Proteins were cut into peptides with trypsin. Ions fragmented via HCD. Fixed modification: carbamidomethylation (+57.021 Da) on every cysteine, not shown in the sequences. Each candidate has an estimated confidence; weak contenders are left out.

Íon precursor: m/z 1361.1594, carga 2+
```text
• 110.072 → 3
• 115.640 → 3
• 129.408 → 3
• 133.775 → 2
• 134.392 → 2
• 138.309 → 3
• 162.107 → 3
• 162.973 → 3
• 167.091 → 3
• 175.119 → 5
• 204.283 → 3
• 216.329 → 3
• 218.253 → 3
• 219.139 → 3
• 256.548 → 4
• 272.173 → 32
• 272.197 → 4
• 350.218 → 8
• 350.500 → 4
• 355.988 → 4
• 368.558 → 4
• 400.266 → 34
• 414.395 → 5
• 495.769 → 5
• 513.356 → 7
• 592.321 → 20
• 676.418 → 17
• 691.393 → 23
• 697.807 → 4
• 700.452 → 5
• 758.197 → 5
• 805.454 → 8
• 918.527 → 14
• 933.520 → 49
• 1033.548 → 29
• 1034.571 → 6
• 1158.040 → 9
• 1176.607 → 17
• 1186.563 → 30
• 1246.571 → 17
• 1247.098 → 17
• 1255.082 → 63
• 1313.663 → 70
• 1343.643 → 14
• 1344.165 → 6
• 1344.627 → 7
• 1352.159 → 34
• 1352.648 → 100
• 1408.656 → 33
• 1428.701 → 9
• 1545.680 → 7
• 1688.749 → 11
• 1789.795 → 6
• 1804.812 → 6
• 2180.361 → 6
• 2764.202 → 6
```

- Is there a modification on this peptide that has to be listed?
  None to report.

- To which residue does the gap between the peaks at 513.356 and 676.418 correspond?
  Gap of 163.062 observed, consistent with residue mass 163.063 for tyrosine (Y).

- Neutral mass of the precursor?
  Multiplying (m/z − 1.00728) by 2 gives a neutral mass of 2720.304 Da.

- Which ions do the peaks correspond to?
  175.119 [y(1) +R]; 272.173 [y(2) +P]; 400.266 [y(3) +K]; 513.356 [y(4) +I]; 676.418 [y(5) +Y]; 805.454 [y(6) +E]; 933.520 [y(7) +Q]; 1176.607 [y(9) +QD]; 1313.663 [y(10) +H]; 1428.701 [y(11) +D]; 1158.040 [y(19)²⁺]; 1186.563 [y(20)²⁺ +G]; 1255.082 [y(21)²⁺ +H]; 350.218 [b(3) +LVH]; 592.321 [b(6) +GGQ]; 691.393 [b(7) +V]; 918.527 [b(9) +NL]; 1033.548 [b(10) +D]; 1408.656 [b(13) +MED]; 1246.571 [y(21)-NH3²⁺]; 1352.159 [prec-H2O²⁺]; 1352.648 [prec-NH3²⁺]; 110.072 [imm. H]

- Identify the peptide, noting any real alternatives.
  LVHGGQVNLDMEDHQDQEYIKPR, probability 0.99